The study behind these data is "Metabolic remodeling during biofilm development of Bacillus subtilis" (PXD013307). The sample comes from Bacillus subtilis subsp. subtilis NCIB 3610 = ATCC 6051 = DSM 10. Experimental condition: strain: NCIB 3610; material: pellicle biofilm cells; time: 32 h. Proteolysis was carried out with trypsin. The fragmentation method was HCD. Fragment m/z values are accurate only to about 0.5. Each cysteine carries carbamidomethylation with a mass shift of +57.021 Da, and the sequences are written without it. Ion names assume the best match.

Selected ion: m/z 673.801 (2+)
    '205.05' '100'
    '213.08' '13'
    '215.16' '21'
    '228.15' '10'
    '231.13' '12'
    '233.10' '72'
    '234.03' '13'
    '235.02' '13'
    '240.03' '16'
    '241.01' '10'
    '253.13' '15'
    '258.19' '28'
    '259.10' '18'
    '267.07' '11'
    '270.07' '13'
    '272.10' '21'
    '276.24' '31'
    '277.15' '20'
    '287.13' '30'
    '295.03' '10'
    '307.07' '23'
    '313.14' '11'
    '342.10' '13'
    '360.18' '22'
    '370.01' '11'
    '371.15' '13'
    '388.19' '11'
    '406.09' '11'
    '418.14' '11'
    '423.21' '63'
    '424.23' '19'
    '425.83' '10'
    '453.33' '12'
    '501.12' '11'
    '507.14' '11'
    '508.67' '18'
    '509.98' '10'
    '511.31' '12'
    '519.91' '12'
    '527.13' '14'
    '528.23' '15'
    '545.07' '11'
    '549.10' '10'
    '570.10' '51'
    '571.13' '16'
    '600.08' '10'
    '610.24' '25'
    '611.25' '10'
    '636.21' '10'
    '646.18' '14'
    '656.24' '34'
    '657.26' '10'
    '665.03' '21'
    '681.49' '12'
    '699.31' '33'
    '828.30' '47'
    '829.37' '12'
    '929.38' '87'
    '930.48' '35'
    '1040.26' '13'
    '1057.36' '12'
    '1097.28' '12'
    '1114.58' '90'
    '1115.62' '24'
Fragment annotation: 276.24 -> y2; 423.21 -> y3; 570.10 -> y4; 699.31 -> y5; 828.30 -> y6; 929.38 -> y7; 1057.36 -> y8; 1114.58 -> y9; 233.10 -> b2; 418.14 -> b4; 215.16 -> b2-H2O; 272.10 -> b3-H2O; 501.12 -> b5-H2O; 205.05 -> a2; 665.03 -> precursor-H2O^2; 424.23 -> y3 iso1; 571.13 -> y4 iso1; 829.37 -> y6 iso1; 930.48 -> y7 iso1; 1115.62 -> y9 iso1
Match: MTGQTEEFFEK 99%
Chemical formula: C59H87N13O21S
Cleavages seen: 8 of 10